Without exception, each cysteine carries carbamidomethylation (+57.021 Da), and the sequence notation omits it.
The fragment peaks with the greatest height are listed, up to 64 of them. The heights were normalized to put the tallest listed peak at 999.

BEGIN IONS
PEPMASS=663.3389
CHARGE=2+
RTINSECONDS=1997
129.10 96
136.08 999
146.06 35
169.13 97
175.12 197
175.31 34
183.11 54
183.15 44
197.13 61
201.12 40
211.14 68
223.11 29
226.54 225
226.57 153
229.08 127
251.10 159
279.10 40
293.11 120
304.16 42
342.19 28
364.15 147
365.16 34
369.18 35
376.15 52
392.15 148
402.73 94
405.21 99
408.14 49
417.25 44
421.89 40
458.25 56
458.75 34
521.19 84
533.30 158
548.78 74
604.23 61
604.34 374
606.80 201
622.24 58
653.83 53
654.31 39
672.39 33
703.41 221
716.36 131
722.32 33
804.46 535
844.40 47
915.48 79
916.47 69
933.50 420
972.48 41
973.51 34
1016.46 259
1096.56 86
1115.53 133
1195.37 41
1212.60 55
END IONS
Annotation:
175.12,y1
304.16,y2
417.25,y3
716.36,y6
844.40,y7
1016.46,y9
1115.53,y10
1212.60,y11
606.80,y11²⁺
211.14,b2
183.15,a2
Sequence: IPVGDQPSDIER [firm, 99%]
Modified residues: none
Chemical formula: C56H92N16O21
Monoisotopic mass: 1324.6623 Da
Mass error: +0.7 ppm
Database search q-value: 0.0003
Protein: Dynamin protein dnm1 (DAEQUDRAFT_670973, A0A165PVC1)
Protein positions: 154-165
Measured neutral mass: 1324.663 Da
Stretches of unproven order: G4-D5, P7-D9

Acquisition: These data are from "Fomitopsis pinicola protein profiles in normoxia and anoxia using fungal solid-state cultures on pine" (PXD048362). The biological source of the sample is Fomitopsis pinicola. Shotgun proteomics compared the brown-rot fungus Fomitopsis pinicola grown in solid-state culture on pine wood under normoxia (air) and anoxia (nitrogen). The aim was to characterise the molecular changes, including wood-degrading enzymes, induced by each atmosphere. Proteins were subjected to digestion with trypsin. Instrument of acquisition: Orbitrap Exploris 480.